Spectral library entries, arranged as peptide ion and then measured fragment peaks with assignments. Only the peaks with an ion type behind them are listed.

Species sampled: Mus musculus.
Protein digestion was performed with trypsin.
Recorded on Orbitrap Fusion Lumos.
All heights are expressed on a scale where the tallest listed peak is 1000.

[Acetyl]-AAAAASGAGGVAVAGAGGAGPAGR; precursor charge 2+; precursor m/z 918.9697
157.097  23 = a2; 169.097  21 = int(PA);
175.119  59 = y1; 185.092  274 = b2;
214.118  38 = int(AAA); 228.134  37 = a3;
232.140  61 = y2; 256.129  753 = b3;
283.139  27 = int(GAGP); 285.155  25 = int(AAAA);
327.166  1000 = b4; 383.203  69 = y4-NH3;
398.203  540 = b5; 400.230  82 = y4;
440.225  65 = y5-NH3; 457.250  145 = y5;
467.224  80 = b6-H2O; 485.235  85 = b6;
524.246  289 = b7-H2O; 528.288  48 = y6;
542.256  81 = b7; 585.309  68 = y7;
595.285  29 = b8-H2O; 613.293  139 = b8;
642.329  199 = y8; 670.314  67 = b9;
713.367  95 = y9; 727.335  110 = b10;
753.363  33 = y10-NH3; 770.389  422 = y10;
808.394  24 = b11-H2O; 824.400  34 = y11-NH3;
826.405  31 = b11; 841.426  478 = y11;
879.431  24 = b12-H2O; 897.439  28 = b12;
940.493  337 = y12; 1011.531  679 = y13;
1110.598  95 = y14; 1167.619  288 = y15;
1224.640  637 = y16; 1295.678  157 = y17;
1352.697  316 = y18; 1421.725  37 = y19-H2O;
1439.730  279 = y19; 1510.768  133 = y20;
1581.810  46 = y21
Chance of being right: 99%

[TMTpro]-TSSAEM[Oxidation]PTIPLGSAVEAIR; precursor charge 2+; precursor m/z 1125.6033
175.118  143 = y1; 305.213  64 = tag ion;
359.239  185 = y3; 406.262  224 = b1;
426.232  51 = int(PLGSA); 493.294  109 = b2;
552.330  67 = a3; 580.324  227 = b3;
623.367  94 = a4; 633.352  56 = b4-H2O;
651.362  242 = b4; 658.390  54 = y6;
752.406  132 = a5; 780.404  628 = b5;
802.436  102 = y8; 863.441  322 = b6-CH4SO;
915.520  49 = y9; 927.442  181 = b6;
995.554  98 = y10-NH3; 1012.575  1000 = y10;
1061.543  150 = b8-CH4SO; 1174.625  217 = b9-CH4SO;
1238.630  87 = b9; 1323.759  695 = y13;
1406.793  403 = y14-CH4SO; 1535.838  117 = y15-CH4SO;
1780.930  144 = y18-CH4SO
Chance of being right: 99%

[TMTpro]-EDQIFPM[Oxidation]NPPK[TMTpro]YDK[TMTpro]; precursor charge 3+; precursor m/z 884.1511
120.080  149 = imm. F; 245.095  106 = int(PM[Oxidation]);
305.214  165 = tag ion; 359.138  135 = int(PM[Oxidation]N);
434.257  142 = b1; 451.319  325 = y1;
549.284  459 = b2; 566.347  106 = y2;
649.347  152 = a3; 677.341  801 = b3;
729.410  174 = y3; 762.430  229 = a4;
790.425  836 = b4; 857.480  97 = y9^2;
905.506  199 = int(PPK[TMTpro]YD); 909.497  238 = a5;
937.494  891 = b5; 1034.557  55 = b6;
1161.721  53 = y4; 1231.626  104 = b8-CH4SO;
1258.761  174 = y5; 1355.816  1000 = y6;
1649.953  99 = y9-CH4SO
Chance of being right: 99%

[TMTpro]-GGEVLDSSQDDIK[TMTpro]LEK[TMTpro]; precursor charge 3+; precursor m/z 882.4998
305.214  1000 = tag ion; 362.236  228 = b1;
451.320  829 = y1; 548.301  575 = b3;
580.362  388 = y2; 647.368  610 = b4;
677.432  222 = y6^2; 693.447  459 = y3;
760.453  356 = b5; 875.477  946 = b6;
1125.745  220 = y4; 1238.833  349 = y5;
1292.621  174 = b10; 1407.659  493 = b11;
1771.016  212 = y10; 1953.042  168 = b13
Chance of being right: 99%

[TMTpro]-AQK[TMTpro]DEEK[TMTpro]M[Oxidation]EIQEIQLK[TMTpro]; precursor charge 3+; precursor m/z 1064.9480
305.213  323 = tag ion; 348.255  96 = a1;
376.250  213 = b1; 451.318  1000 = y1;
504.308  101 = b2; 564.402  599 = y2;
675.434  132 = y3-NH3; 692.460  527 = y3;
805.542  323 = y4; 934.585  312 = y5;
1043.610  400 = precursor-CH4SO^3; 1051.634  523 = b4;
1062.642  370 = y6; 1175.727  143 = y7;
1180.672  117 = b5; 1194.647  71 = b12^2;
1309.722  198 = b6; 1315.215  65 = b14^2;
1714.025  115 = a7; 1742.024  202 = b7;
1825.066  64 = b8-CH4SO; 1954.095  200 = b9-CH4SO;
2018.090  105 = b9; 2131.173  133 = b10;
2195.233  126 = b11-CH4SO; 2324.273  159 = b12-CH4SO;
2437.368  112 = b13-CH4SO
Chance of being right: 99%